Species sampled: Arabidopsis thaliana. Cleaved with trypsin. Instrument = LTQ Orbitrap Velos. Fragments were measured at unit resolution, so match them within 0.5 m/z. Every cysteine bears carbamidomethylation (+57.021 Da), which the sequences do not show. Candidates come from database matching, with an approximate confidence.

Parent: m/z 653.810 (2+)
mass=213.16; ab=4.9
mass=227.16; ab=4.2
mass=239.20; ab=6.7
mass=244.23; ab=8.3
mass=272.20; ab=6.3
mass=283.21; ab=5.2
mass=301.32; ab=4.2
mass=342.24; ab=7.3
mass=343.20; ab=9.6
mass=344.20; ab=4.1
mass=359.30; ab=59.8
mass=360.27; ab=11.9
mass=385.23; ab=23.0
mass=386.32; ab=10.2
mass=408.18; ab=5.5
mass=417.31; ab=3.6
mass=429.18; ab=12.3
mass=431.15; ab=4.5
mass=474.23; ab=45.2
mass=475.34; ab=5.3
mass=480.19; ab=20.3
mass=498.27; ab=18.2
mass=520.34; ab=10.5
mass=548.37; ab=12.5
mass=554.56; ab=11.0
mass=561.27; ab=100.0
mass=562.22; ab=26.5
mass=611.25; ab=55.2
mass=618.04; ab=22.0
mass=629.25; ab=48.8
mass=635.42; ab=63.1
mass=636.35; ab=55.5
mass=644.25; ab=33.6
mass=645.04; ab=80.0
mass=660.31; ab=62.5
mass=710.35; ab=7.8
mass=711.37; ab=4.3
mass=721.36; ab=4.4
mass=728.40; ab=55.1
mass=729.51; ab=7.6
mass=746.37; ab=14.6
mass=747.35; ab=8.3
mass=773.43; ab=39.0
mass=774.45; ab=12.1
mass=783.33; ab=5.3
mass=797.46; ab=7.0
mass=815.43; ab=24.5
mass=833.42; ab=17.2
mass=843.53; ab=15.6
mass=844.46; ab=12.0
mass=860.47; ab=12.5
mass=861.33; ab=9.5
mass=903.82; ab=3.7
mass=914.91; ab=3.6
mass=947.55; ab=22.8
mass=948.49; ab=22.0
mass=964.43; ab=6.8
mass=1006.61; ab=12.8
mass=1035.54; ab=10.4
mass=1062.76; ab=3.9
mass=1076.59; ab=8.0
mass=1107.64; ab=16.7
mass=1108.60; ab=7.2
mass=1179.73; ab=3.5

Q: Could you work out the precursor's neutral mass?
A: 1305.605 Da = 2 × (m/z − 1.00728).

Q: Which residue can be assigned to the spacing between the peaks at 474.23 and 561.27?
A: The distance between the peaks is 87.04, which fits the residue mass of serine (S), 87.03.

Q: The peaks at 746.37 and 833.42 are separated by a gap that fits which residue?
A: Difference 87.05, in line with serine (S) (residue mass 87.03).

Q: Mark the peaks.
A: 359.30 is y3, 474.23 is y4, 561.27 is y5, 660.31 is y6, 773.43 is y7, 860.47 is y8, 947.55 is y9, 1076.59 is y10, 746.37 is b7, 833.42 is b8, 244.23 is y2-H2O, 843.53 is y8-NH3, 213.16 is b2-H2O, 429.18 is b4-H2O, 629.25 is b6-H2O, 728.40 is b7-H2O, 815.43 is b8-H2O, 645.04 is p-H2O 2+, 475.34 is y4 13C, 562.22 is y5 13C, 729.51 is b7-H2O 13C, 747.35 is b7 13C, 774.45 is y7 13C

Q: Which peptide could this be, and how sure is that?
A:
* ETESSIVSDPSR (prob. 0.99)

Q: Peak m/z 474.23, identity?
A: At m/z 474.23 the ion is y4, which denotes the last 4 residues (DPSR), charge 1+.

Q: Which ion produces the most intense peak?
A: m/z 561.27 is identified as y5, representing the last 5 residues (SDPSR), charge 1+.

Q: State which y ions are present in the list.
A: y3, y4, y5, y6, y7, y8, y9 and y10.